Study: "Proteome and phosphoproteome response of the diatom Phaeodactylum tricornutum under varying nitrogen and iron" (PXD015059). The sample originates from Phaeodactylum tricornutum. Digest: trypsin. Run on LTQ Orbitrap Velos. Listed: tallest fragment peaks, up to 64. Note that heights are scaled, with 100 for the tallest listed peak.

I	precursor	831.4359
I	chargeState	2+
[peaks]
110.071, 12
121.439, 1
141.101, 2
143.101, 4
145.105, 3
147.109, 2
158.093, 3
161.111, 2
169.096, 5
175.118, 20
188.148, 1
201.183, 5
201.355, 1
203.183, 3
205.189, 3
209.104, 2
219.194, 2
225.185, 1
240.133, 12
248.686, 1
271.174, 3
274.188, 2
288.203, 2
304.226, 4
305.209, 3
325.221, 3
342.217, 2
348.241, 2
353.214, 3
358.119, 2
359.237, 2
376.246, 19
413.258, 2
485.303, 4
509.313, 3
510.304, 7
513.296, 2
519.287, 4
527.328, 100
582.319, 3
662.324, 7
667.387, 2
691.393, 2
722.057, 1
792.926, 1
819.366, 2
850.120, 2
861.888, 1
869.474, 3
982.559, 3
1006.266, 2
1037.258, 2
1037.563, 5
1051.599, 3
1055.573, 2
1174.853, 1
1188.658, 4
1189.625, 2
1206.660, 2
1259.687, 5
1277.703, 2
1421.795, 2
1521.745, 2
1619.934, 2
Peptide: [iTRAQ8plex]-AHS[Phospho]LGGLDPAALR [secure]
Mods: an iTRAQ 8-plex tag on the N-terminus and phosphorylation on S3; Precursor mass error: -1.9 ppm; Intensity explained: 71%; Protein match: Uncharacterized protein (PTTT1_LOCUS33967, A0A8J9X5G6); Protein positions: 226-238; Protein's organism: Phaeodactylum tricornutum; Observed mass: 1660.857 Da; Order not fixed by the main ion series: G5-D8, P9-A10
Labelled peaks: y(1) 175.12, y(2) 288.20, y(3) 359.24, y(5) 527.33, y(9) 869.47, y(10) 982.56, b(1) 376.25, b(2) 513.30, y(1)-NH3 158.09, y(2)-NH3 271.17, y(3)-NH3 342.22, y(5)-NH3 510.30, y(12)-H3PO4 1188.66, b(3)-H3PO4 582.32, b(8)-H3PO4 1037.56, b(8)-H3PO4++ 519.29, a(2) 485.30, int(PA-CO) 141.10, int(PA) 169.10, int(PAA) 240.13, int(PAAL) 353.21, H immonium 110.07, whole tag 305.21